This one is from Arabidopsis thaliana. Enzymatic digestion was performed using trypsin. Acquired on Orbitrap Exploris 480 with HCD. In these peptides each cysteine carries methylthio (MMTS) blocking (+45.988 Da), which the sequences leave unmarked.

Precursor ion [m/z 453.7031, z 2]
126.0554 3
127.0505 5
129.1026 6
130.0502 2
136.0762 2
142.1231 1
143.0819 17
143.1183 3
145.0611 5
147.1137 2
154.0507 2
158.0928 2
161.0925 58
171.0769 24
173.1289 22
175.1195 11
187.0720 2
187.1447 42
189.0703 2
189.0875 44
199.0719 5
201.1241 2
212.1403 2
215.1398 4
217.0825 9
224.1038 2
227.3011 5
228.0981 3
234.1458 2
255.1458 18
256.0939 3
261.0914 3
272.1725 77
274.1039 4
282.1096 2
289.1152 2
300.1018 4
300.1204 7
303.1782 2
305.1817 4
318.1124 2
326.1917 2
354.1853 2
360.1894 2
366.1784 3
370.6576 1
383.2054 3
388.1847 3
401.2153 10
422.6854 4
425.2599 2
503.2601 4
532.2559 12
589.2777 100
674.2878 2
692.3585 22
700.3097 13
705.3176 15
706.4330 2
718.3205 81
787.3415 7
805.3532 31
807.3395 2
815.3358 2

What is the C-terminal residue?
Arginine, symbol R.

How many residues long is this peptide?
8 residues in total.

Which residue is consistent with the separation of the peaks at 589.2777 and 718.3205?
That is a gap of 129.0428, so it matches glutamate (E) (residue mass 129.0426).

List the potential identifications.
TSEGMEPR
Chance of being right: 99%

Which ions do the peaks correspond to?
y5 = 589.2777; y6 = 718.3205; y2 = 272.1725; a2 = 161.0925; b2 = 189.0875; y7 = 805.3532; b2-H2O = 171.0769; y2-NH3 = 255.1458; y6-H2O = 700.3097; y4 = 532.2559; y1 = 175.1195; y3 = 401.2153; int SE = 217.0825; y7-H2O = 787.3415; b3-H2O = 300.1204; int SE-H2O = 199.0719; int EGM-H2O = 300.1018; int SEG = 274.1039; int SEG-H2O = 256.0939; y3-H2O = 383.2054; int ME = 261.0914; int GM = 189.0703; int EG = 187.0720; y1-NH3 = 158.0928; int EGM = 318.1124